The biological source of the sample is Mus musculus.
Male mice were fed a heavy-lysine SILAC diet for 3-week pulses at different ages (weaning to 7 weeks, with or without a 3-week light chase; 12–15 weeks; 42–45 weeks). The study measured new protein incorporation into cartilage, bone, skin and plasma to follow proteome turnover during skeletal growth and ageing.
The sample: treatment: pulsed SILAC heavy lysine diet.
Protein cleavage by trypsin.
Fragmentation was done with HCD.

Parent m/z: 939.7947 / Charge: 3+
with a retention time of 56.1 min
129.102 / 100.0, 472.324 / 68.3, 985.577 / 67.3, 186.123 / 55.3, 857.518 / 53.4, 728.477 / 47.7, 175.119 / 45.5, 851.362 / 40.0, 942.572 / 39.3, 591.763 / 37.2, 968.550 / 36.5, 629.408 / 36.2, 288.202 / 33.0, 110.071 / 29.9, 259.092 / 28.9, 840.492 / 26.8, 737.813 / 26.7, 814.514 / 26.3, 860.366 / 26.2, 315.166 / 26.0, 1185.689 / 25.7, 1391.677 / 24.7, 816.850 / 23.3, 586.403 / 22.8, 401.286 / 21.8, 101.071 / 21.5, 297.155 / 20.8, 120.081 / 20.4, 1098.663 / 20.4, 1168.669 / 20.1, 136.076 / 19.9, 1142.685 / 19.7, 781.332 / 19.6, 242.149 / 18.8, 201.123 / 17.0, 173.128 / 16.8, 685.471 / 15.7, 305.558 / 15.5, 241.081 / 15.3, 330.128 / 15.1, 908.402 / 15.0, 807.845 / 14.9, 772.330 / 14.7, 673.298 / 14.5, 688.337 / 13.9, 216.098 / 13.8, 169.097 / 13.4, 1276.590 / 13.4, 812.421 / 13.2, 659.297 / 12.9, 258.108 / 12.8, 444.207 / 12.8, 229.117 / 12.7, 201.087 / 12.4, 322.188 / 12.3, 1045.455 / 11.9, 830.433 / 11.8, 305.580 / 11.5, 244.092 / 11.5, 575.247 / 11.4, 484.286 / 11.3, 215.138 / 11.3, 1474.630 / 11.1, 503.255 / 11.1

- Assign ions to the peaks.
  y1 +R 175.119 | y2 +L 288.202 | y3 +L 401.286 | y4 +A 472.324 | y5 +R[+0.9840] 629.408 | y6 +V 728.477 | y7 +E 857.518 | y8 +Q 985.577 | y9 +L 1098.663 | y10 +S 1185.689 | b2 +GK 186.123 | b3 +E 315.166 | b4 +E 444.207 | b5 +M 575.247 | b6 +L 688.337 | b10^2 591.763 | b11^2 +Y 673.298 | b12 +E 1474.630 | b12^2 737.813 | b13^2 +S 781.332 | b14^2 +A 816.850 | b15^2 +S 860.366 | b18^2 +LQE 1045.455 | y7-NH3 840.492 | y8-NH3 968.550 | y8-H2O^2 484.286 | y10-NH3 1168.669 | b2-NH3 169.097 | b3-H2O 297.155 | b13-H2O^2 772.330 | b14-H2O^2 807.845 | b15-H2O^2 851.362 | b16-NH3^2 908.402 | internal SL-CO 173.128 | internal SL 201.123 | internal EV 229.117 | internal EE-H2O 241.081 | internal LQ 242.149 | internal QE 258.108 | internal EE 259.092 | imm. Q 101.071 | imm. H 110.071 | imm. Y 136.076

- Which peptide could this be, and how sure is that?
    GKEEMLNQHDYESASLQEVR[+0.9840]ALLR (0.90)